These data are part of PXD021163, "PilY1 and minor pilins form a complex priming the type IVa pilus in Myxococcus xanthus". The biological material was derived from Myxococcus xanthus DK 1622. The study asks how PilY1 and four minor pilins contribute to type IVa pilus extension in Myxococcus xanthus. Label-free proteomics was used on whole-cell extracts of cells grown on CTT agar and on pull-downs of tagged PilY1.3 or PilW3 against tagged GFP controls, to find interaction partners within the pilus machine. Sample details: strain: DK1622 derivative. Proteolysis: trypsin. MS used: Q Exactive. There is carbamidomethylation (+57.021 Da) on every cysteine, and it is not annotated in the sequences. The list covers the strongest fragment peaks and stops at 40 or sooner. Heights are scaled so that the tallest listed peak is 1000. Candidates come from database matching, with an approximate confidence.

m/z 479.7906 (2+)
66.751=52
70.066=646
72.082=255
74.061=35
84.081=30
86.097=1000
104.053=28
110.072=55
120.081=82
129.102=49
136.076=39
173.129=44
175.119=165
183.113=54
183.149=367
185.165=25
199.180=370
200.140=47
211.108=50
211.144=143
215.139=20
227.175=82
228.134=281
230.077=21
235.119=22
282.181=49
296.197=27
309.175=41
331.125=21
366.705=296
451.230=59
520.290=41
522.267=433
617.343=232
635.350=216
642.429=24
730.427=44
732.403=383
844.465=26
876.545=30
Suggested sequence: LLPLAFER
Confidence in the match: very high, 99%
Also possible: none close
Modifications: none
Monoisotopic mass: 957.5648 Da
Cleavages seen: 5 of 7
Protein match: Lantibiotic modification protein (MXAN_2857, Q1D8F5)
Location: 697-704
Protein's organism: Myxococcus xanthus
Neutral mass: 957.567 Da
Ions assigned: 70.066 Imm-P; 86.097 Imm-L/I; 120.081 Imm-F; 175.119 y1; 183.149 internal LP-28; 199.180 a2; 211.144 internal LP; 227.175 b2; 282.181 internal PLA; 309.175 y5-18^2; 366.705 y6^2; 451.230 y3; 522.267 y4; 617.343 y5-18; 635.350 y5; 732.403 y6